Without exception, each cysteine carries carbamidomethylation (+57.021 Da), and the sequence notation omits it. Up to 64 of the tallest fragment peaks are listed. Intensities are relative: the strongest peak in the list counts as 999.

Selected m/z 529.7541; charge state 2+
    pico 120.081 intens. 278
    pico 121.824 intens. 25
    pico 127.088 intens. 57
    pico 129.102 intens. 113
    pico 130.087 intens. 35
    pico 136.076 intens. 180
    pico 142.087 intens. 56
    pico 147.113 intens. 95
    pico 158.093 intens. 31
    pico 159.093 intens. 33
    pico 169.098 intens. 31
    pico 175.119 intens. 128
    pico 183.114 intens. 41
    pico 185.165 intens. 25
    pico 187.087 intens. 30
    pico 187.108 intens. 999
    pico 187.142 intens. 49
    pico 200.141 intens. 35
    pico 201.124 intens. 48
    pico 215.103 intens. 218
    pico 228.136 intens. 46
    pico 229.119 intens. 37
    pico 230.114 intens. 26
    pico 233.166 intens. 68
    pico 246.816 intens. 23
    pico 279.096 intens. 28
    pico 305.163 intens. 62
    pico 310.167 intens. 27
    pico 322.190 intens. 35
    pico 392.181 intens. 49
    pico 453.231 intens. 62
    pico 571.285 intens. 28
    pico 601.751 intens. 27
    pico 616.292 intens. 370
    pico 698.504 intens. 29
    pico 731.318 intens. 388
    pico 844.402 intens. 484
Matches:
1. DVLDYMFR | 99%
Modifications: none | Chemical formula: C48H71N11O14S | Monoisotopic mass: 1057.4903 Da | Error: +3.2 ppm | Share of listed intensity explained: 79% | Cleavages seen: 6 of 7 | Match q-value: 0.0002 | Measured neutral mass: 1057.494 Da | Residues the ladder does not order: D1-V2
Peak annotations:
175.119,y1+
322.190,y2+
453.231,y3+
616.292,y4+
731.318,y5+
844.402,y6+
215.103,b2+
158.093,y1-NH3+
305.163,y2-NH3+
187.108,a2+
201.124,int. LD-CO
229.119,int. LD
279.096,int. DY
392.181,int. LDY
120.081,Imm-F
136.076,Imm-Y

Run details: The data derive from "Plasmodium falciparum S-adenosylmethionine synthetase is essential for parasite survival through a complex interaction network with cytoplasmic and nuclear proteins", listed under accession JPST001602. Sample details: organism: Plasmodium falciparum; strain: NF54; extract: streptavidin pull-down of biotinylated proteins; method: nanoLC-MS/MS Orbitrap Exploris 480 DDA positive mode. Proteins were cut into peptides with trypsin. Peptides were fragmented with HCD.